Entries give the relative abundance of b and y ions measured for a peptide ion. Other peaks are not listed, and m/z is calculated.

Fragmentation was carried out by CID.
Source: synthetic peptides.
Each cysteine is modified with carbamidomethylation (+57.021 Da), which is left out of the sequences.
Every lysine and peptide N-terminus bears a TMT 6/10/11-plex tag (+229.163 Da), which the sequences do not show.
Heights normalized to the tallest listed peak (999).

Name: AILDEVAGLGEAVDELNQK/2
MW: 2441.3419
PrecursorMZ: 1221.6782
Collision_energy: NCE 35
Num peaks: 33
376.2757 70 y1
414.2914 130 b2
504.3343 70 y2
527.3754 120 b3
618.3773 150 y3
642.4024 789 b4
731.4613 170 y4
771.4450 589 b5
860.5039 579 y5
870.5134 679 b6
941.5505 739 b7
958.4941 40 y16^2
975.5308 430 y6
998.5720 539 b8
1074.5992 200 y7
1111.6560 709 b9
1145.6364 400 y8
1168.6775 200 b10
1274.6790 120 y9
1297.7201 260 b11
1331.7004 999 y10
1368.7572 180 b12
1444.7845 190 y11
1467.8257 200 b13
1501.8059 599 y12
1572.8430 519 y13
1582.8525 320 b14
1671.9115 170 y14
1711.8951 90 b15
1800.9541 300 y15
1824.9792 70 b16
1915.9810 90 y16
1939.0221 40 b17

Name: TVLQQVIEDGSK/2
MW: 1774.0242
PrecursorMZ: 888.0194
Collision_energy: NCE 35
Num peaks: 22
331.2179 120 b1
376.2757 100 y1
430.2863 220 b2
463.3078 40 y2
520.3292 999 y3
543.3704 240 b3
635.3562 230 y4
671.4290 280 b4
764.3987 260 y5
799.4875 400 b5
877.4828 210 y6
898.5559 280 b6
976.5513 240 y7
1011.6400 240 b7
1104.6099 160 y8
1140.6826 180 b8
1232.6685 150 y9
1255.7096 709 b9
1312.7310 30 b10
1345.7524 190 y10
1399.7631 50 b11
1444.8209 90 y11

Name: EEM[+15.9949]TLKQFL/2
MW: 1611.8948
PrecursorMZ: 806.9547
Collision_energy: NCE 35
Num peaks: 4
488.2554 333 b2
603.8439 333 b6^2
667.8732 999 b7^2
741.4073 666 b8^2